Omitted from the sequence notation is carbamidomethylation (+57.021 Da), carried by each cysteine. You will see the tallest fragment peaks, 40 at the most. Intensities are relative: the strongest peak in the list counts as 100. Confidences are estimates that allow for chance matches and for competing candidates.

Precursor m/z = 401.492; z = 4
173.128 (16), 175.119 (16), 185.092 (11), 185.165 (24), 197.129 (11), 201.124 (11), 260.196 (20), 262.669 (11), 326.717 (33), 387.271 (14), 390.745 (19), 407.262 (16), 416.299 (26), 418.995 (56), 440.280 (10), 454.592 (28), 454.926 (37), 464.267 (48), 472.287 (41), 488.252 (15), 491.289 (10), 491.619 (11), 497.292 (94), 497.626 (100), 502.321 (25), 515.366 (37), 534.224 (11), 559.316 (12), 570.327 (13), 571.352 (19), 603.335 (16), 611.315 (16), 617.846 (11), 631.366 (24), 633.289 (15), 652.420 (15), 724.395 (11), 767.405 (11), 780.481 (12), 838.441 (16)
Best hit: LVRPEEVGAHVLRK (high, 99%)
Modifications: none
Chemical formula: C71H123N23O19
Share of listed intensity explained: 47%
Taxon: Aquifex aeolicus
Measured neutral mass: 1601.939 Da
Residues the ladder does not order: P4-E6, G8-A9, L12-K14
Assignments: 416.299 (y3); 515.366 (y4); 652.420 (y5); 326.717 (y5^2); 780.481 (y7); 390.745 (y7^2); 440.280 (y8^2); 617.846 (y11^2); 464.267 (y12^3); 497.292 (y13^3); 724.395 (b6); 185.165 (a2); 497.626 (y13^3+i)

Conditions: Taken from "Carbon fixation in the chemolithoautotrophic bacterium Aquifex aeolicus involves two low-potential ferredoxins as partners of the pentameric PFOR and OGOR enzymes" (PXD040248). Sample species: Aquifex aeolicus. Sample conditions: strain: VF5; material: cells; medium: SME mineral medium with H2/CO2 and thiosulfate; time: late exponential phase; extract: soluble fraction. Peptides were generated by digestion with trypsin. Acquisition details: instrument Q Exactive, fragmentation HCD.